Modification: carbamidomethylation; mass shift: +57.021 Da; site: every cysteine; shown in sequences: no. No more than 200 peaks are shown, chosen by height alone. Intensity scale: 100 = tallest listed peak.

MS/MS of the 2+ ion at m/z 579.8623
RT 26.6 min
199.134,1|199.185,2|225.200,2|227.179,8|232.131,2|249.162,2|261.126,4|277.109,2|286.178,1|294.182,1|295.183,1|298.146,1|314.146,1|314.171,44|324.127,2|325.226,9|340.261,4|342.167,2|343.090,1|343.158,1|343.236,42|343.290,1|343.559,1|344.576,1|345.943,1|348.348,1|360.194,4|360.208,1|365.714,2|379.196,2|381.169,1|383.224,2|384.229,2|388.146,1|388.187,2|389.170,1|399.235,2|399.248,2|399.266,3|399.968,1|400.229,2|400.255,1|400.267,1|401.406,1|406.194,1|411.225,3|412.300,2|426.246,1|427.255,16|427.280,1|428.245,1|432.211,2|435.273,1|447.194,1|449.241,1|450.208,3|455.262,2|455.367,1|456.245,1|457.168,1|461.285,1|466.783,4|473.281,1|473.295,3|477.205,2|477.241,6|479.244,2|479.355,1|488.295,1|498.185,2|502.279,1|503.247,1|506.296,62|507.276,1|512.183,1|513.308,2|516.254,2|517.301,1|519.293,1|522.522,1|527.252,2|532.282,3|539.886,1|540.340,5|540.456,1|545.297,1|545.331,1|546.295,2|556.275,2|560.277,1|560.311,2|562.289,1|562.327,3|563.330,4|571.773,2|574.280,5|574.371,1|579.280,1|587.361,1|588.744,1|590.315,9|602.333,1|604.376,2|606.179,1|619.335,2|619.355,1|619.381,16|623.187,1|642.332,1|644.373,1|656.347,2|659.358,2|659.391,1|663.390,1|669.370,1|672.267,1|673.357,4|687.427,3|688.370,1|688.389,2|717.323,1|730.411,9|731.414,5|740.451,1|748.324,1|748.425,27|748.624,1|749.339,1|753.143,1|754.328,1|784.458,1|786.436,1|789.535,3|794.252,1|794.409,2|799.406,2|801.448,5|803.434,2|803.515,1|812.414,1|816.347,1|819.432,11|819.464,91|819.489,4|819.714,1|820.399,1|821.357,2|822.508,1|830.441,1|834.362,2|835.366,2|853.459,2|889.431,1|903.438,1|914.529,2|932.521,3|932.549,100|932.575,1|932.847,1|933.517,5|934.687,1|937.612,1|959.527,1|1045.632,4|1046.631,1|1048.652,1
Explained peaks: 343.236 (y3), 506.296 (y4), 619.381 (y5), 748.425 (y6), 819.464 (y7), 932.549 (y8), 466.783 (y8++), 1045.632 (y9), 227.179 (b2), 340.261 (b3), 540.340 (b5), 325.226 (y3-H2O), 730.411 (y6-H2O), 365.714 (y6-H2O++), 801.448 (y7-H2O), 914.529 (y8-H2O), 261.126 (internal YP), 314.171 (internal IAE), 360.194 (internal YPV), 427.255 (internal IIAE), 473.281 (internal IYPV), 731.414 (y6-H2O isotope), 1046.631 (y9 isotope)
Match: LIIAEIYPVK
Confidence in the match: near certain, 99%
Runners-up: none in contention
Mods: none
Calculated mass: 1157.7060 Da
Share of listed intensity explained: 67%
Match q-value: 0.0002
Protein: Receptor for activated c kinase, putative (PBANKA_0703900, A0A509AJK0)
Residues: 273-282
Protein's organism: Plasmodium berghei
Neutral mass: 1157.710 Da
Order not fixed by the main ion series: P8-K10

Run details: Enzymatic digestion was performed using trypsin. Acquired on timsTOF Pro.